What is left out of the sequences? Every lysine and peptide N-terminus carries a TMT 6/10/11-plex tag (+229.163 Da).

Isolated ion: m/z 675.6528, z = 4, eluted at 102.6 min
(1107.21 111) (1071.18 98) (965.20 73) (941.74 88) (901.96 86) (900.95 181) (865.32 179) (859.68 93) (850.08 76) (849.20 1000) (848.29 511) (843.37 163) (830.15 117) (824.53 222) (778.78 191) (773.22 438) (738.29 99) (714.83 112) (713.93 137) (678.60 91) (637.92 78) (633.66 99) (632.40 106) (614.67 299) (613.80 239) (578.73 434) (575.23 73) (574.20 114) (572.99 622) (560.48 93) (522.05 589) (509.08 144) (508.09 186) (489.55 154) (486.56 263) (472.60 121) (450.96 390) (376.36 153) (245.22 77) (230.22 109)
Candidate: AKLEAAIAEAEERGELALK
Confidence: 99%
PTMs: only the fixed ones | Molecular formula: C111[13C]12H210N27[15N]3O36 | Calculated monoisotopic mass: 2698.5838 Da | Bonds covered: 14 of 18 | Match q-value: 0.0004 | Protein: Keratin, type II cytoskeletal 7 (KRT7, P08729) | Location: 330-348 | Species: Homo sapiens | Stretches of unproven order: A1-L3, A8-E9, E15-L16
Annotated peaks:
ion	m/z
y1	376.36
y2	489.55
y2++	245.22
y3	560.48
y6	859.68
y8++	572.99
y12++	773.22
y14++	865.32
y16++	965.20
b4++	450.96
b6++	522.05
b7++	578.73
b9++	678.60
b10++	713.93
b11++	778.78
b12++	843.37
b14+++	633.66
y15++ or b4	900.95

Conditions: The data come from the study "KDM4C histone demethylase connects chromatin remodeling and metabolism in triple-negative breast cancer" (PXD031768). Sample organism: Homo sapiens. Protease used: trypsin. Acquisition details: instrument LTQ Orbitrap Velos, fragmentation CID. Fragment m/z values are accurate only to about 0.5.